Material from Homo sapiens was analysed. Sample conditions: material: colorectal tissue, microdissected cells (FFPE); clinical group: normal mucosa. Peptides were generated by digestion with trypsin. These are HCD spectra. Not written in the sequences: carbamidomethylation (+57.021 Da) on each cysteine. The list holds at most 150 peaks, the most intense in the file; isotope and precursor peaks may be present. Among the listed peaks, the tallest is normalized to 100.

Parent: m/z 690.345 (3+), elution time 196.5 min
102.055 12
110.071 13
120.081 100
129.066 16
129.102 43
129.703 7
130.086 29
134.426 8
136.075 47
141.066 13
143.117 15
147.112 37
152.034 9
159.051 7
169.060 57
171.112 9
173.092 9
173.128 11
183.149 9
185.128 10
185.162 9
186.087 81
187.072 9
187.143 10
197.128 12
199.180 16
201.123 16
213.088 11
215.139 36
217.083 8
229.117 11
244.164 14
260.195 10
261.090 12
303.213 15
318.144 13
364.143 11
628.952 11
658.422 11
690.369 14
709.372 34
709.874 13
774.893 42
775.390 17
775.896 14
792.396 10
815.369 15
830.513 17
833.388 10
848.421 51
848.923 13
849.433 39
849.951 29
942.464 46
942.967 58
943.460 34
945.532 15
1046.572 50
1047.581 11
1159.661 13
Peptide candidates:
#1 GQSTFMEELTDTAEIIRK (0.99)
Elemental formula: C88H145N23O32S | Calculated mass: 2068.0147 Da | Protein match: DNA mismatch repair protein Msh3 (MSH3, P20585) | Protein positions: 948-965 | Precursor neutral mass: 2068.013 Da | Order taken from the database: G1-Q2, S3-T4, T12-A13, E14-I16
Peak labels: 102.055: imm(E), 120.081: imm(F), 129.102: y1-H2O, 130.086: y1-NH3, 147.112: y1, 169.060: b2-NH3, 173.092: internal TA, 186.087: b2, 187.143: internal LT-CO, 197.128: internal LT-H2O, 215.139: internal LT, 217.083: internal TD, 261.090: internal ME, 303.213: y2, 658.422: y5, 709.372: y12(2+), 709.874: y12(2+) iso1, 774.893: y13(2+), 775.390: y13(2+) iso1, 775.896: y13(2+) iso2, 830.513: y7, 848.421: y14(2+), 848.923: y14(2+) iso1, 942.464: y16(2+), 942.967: y16(2+) iso1, 945.532: y8, 1046.572: y9, 1047.581: y9 iso1, 1159.661: y10